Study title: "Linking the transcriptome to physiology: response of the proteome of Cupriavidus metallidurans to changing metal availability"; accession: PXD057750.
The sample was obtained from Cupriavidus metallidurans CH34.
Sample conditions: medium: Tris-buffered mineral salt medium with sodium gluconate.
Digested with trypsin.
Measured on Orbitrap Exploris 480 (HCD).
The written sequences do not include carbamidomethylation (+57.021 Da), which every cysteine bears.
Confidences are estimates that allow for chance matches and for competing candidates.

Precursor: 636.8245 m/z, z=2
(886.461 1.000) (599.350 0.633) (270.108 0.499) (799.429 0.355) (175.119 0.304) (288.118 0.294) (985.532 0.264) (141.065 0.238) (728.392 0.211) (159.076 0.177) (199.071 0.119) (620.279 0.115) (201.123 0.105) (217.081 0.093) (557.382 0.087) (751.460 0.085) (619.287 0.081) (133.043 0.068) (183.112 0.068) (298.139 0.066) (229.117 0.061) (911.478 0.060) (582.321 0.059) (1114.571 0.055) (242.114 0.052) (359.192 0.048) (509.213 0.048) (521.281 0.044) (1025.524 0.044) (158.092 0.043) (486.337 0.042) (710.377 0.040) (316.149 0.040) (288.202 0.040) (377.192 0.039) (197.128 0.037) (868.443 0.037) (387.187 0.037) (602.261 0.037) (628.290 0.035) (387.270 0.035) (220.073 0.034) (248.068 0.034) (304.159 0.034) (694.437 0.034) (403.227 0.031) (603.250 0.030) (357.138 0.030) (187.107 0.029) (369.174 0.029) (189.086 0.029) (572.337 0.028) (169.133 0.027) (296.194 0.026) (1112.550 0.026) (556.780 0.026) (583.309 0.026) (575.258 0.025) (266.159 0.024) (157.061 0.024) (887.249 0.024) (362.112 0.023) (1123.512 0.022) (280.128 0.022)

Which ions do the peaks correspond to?
b2-H2O 141.065; y1-NH3 158.092; b2 159.076; internal PV-CO 169.133; y1 175.119; internal VS 187.107; internal SE-CO 189.086; internal PV 197.128; internal SE-H2O 199.071; internal EV-CO 201.123; internal SE 217.081; internal EV 229.117; b3-H2O 270.108; internal AEP-H2O 280.128; b3 288.118; internal PVV 296.194; internal AEP 298.139; y2 304.159; internal SEV 316.149; a4 359.192; b4-H2O 369.174; b4 387.187; y3 403.227; y5-NH3 582.321; y5 599.350; y6-H2O 710.377; y6 728.392; y7 799.429; y8-H2O 868.443; y8 886.461; y9 985.532; y10 1114.571

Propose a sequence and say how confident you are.
ASEVSAEPVVER
Certainty: confident
Lower-ranked matches: -